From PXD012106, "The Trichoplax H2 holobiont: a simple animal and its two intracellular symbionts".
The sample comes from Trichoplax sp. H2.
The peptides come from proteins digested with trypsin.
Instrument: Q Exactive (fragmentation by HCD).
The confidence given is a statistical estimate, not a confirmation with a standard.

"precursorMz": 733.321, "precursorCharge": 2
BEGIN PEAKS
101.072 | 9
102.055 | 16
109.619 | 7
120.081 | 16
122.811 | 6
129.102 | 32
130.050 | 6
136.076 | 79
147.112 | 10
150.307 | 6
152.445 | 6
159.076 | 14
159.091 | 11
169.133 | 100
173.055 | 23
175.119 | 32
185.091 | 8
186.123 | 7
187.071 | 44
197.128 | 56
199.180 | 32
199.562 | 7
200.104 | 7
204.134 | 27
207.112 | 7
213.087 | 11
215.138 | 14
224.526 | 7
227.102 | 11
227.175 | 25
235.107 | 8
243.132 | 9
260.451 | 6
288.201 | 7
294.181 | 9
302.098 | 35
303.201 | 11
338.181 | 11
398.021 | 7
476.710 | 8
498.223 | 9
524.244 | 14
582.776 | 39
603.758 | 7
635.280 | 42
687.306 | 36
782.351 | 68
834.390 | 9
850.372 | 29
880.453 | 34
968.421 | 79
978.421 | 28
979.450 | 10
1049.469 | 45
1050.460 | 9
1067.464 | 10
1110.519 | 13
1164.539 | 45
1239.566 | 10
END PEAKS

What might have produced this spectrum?
DGEPVWFGC[+57.0215]DVGK
Probability correct: 99%

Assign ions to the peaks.
147.11: y1 +K | 204.13: y2 +G | 303.20: y3 +V | 635.28: y6 +GC[+57.0215]D | 782.35: y7 +F | 968.42: y8 +W | 1164.54: y10 +PV | 582.78: y10++ | 173.06: b2 +DG | 302.10: b3 +E | 498.22: b5 +PV | 129.10: y1-H2O | 186.12: y2-H2O | 1049.47: y9-H2O | 1050.46: y9-NH3 | 102.06: immonium E | 120.08: immonium F | 159.09: immonium W

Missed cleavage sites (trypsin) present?
None were missed.